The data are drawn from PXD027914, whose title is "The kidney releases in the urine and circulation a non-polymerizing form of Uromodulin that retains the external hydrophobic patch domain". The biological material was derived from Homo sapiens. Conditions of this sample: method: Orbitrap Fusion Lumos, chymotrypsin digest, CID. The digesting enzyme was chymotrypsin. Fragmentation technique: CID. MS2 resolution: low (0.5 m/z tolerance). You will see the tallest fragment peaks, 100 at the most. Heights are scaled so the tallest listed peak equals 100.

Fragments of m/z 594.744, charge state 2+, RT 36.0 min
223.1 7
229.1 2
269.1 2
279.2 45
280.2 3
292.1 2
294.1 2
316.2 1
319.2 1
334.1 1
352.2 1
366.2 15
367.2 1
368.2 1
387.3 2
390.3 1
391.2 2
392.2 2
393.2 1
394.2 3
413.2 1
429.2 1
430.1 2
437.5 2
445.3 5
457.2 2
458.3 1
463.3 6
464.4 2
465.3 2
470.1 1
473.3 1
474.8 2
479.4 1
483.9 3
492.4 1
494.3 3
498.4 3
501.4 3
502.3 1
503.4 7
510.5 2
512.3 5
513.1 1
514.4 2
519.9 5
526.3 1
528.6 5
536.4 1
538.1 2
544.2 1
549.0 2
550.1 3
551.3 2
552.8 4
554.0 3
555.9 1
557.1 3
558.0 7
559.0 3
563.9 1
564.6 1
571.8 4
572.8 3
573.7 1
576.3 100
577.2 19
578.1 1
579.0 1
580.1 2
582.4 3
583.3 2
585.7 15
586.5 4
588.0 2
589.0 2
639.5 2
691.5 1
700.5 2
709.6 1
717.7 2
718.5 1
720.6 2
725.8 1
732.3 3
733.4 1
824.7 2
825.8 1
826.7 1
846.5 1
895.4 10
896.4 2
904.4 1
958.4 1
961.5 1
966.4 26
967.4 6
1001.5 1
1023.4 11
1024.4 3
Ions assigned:
  223.1 y2
  294.1 y3
  387.3 b3
  732.3 b6
  895.4 b7
  966.4 b8
  1023.4 b9
  585.7 prec-H2O^2
  733.4 b6+i
  896.4 b7+i
  967.4 b8+i
  1024.4 b9+i
Top candidate: TERDDDYAGF - 0.99
PTMs: none | Calculated mass: 1187.4731 Da | Matched intensity: 20% | Measured neutral mass: 1187.473 Da | Cleavage: one end was not made by the enzyme